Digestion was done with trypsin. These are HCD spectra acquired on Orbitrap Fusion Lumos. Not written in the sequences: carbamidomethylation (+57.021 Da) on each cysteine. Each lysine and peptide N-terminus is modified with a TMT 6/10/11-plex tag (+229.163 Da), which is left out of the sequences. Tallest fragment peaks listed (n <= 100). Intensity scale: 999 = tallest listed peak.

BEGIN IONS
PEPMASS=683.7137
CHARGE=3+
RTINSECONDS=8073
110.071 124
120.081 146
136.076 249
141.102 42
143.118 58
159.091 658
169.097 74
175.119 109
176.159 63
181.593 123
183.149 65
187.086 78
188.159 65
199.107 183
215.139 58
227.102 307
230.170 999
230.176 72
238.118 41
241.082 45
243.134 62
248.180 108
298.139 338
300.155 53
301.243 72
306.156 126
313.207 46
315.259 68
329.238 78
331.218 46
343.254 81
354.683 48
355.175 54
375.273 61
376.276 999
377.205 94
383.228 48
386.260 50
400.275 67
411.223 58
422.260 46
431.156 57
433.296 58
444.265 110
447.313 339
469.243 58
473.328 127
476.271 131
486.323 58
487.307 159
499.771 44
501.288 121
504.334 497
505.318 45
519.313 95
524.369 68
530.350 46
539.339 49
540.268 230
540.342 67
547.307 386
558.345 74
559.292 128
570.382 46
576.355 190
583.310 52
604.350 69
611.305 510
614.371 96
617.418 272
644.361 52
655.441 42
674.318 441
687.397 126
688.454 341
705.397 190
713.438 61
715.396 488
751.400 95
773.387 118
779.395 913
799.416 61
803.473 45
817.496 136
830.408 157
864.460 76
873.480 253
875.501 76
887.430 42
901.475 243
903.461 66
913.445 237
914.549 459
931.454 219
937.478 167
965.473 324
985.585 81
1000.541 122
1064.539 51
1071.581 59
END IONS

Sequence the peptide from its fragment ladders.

Neutral mass 2048.119 Da (precursor m/z 683.7137, 3+).

Take water plus a proton (19.018) as the start and read the y series from the C-terminus:
y1 376.276: +357.258 = K(+229.16)
y2 504.334: +128.058 = Q
y3 617.418: +113.084 = L/I
y4 688.454: +71.036 = A
y5 817.496: +129.042 = E
y6 914.549: +97.053 = P
y7 985.585: +71.036 = A
Step from the final y ion to the whole peptide (MH+): 1063.54 = an unresolved gap

Reading from the N-terminal end, the b series starts at a proton (1.007):
b1 377.205: +376.198 = M(+15.99) with the terminal +229.16
b2 540.268: +163.063 = Y
b3 611.305: +71.037 = A
b5 779.395: +168.090 = a gap that could be A + P
b6 965.473: +186.078 = W
b7 1064.539: +99.066 = V

The steps fix M[Oxidation]YA<168.090>WVAPEALQK, where a mass stands for residues that they leave open. L stands for leucine or isoleucine, which have the same mass.

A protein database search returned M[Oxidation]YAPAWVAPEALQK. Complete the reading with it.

PA accounts for the 168.090 gap (calc. 168.090).
Total: 2048.117 Da calculated, 2048.119 Da from the precursor.

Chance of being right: 0.99
Fragment annotation: 376.276 -> y1, 504.334 -> y2, 617.418 -> y3, 688.454 -> y4, 817.496 -> y5, 914.549 -> y6, 985.585 -> y7, 377.205 -> b1, 540.268 -> b2, 611.305 -> b3, 779.395 -> b5, 965.473 -> b6, 1064.539 -> b7, 486.323 -> y2-H2O, 487.307 -> y2-NH3, 476.271 -> b2-CH4SO, 547.307 -> b3-CH4SO, 644.361 -> b4-CH4SO, 715.396 -> b5-CH4SO, 901.475 -> b6-CH4SO, 1000.541 -> b7-CH4SO, 1071.581 -> b8-CH4SO, 583.310 -> a3, 751.400 -> a5, 937.478 -> a6, 298.139 -> int(APE), 355.175 -> int(PAW), 411.223 -> int(PEAL), 136.076 -> Y immonium, 159.091 -> W immonium, 230.170 -> intact tag
Probably co-isolated: VDDDVGTIEGLEEAK (3+), giving 444.265 -> b2, 447.313 -> y2, 559.292 -> b3, 576.355 -> y3, 674.318 -> b4, 705.397 -> y4, 773.387 -> b5, 830.408 -> b6, 875.501 -> y6, 931.454 -> b7